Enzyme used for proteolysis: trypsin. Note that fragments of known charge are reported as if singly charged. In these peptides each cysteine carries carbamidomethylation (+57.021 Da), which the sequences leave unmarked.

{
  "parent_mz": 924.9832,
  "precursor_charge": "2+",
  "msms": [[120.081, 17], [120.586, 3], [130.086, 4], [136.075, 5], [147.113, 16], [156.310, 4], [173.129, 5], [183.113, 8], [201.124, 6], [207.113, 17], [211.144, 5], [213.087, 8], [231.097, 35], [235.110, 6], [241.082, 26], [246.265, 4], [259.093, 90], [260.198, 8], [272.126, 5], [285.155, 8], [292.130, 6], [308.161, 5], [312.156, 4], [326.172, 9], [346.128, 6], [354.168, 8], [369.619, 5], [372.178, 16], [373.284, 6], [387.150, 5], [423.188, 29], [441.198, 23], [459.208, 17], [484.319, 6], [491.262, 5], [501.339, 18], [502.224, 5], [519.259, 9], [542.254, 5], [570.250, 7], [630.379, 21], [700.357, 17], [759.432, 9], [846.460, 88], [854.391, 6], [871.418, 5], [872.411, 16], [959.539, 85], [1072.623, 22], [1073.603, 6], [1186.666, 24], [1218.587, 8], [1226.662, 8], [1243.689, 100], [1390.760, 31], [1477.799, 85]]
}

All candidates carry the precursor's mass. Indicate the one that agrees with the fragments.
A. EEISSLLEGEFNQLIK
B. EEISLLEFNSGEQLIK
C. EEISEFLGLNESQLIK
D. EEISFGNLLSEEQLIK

Answer: D (EEISFGNLLSEEQLIK). Count the b and y ions that match: 9 for A, 10 for B, 9 for C and 16 for D.

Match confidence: 0.99
Fragment ions:
147.113,y1
260.198,y2
373.284,y3
501.339,y4
630.379,y5
759.432,y6
846.460,y7
959.539,y8
1072.623,y9
1186.666,y10
1243.689,y11
1390.760,y12
1477.799,y13
259.093,b2
372.178,b3
459.208,b4
130.086,y1-NH3
484.319,y4-NH3
1226.662,y11-NH3
241.082,b2-H2O
354.168,b3-H2O
441.198,b4-H2O
872.411,b8-H2O
231.097,a2
173.129,IS-CO internal
183.113,IS-H2O internal
201.124,IS internal
207.113,SF-CO internal
235.110,SF internal
285.155,GNL internal
292.130,SFG internal
387.150,EEQ internal
120.081,immonium F